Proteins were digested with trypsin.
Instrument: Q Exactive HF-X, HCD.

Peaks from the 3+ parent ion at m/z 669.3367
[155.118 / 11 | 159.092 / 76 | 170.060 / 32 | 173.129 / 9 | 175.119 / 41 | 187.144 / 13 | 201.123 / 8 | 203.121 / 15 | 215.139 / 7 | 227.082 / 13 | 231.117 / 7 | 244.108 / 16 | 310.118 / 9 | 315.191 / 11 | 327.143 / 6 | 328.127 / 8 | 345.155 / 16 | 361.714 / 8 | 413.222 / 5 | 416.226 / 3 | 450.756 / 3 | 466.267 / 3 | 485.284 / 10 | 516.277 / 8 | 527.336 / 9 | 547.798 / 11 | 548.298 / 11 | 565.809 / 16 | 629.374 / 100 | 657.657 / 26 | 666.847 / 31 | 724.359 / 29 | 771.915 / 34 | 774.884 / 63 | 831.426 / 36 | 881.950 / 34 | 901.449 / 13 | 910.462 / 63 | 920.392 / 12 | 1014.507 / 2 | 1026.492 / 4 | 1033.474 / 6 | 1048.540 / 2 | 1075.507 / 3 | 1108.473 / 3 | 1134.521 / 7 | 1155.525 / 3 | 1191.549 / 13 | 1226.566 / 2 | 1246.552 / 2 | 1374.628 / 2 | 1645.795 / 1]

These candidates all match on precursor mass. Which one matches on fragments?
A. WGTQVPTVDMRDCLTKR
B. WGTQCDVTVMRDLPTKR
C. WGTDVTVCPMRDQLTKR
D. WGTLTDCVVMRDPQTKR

D: WGTLTDCVVMRDPQTKR. Matched b and y ion counts: 6 for A, 6 for B, 7 for C and 14 for D.

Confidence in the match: near certain
Fragment annotation:
159.092: Imm-W
175.119: y1
187.144: int(TL-CO)
203.121: int(VM-CO)
215.139: int(TL)
231.117: int(VM)
244.108: b2
315.191: y5 2+
327.143: b3-H2O
345.155: b3
450.756: y7 2+
516.277: y8 2+
565.809: y9 2+
629.374: y5
666.847: y11 2+
724.359: y12 2+
774.884: y13 2+
831.426: y14 2+
881.950: y15 2+
901.449: y16-H2O 2+
910.462: y16 2+
1014.507: y8-NH3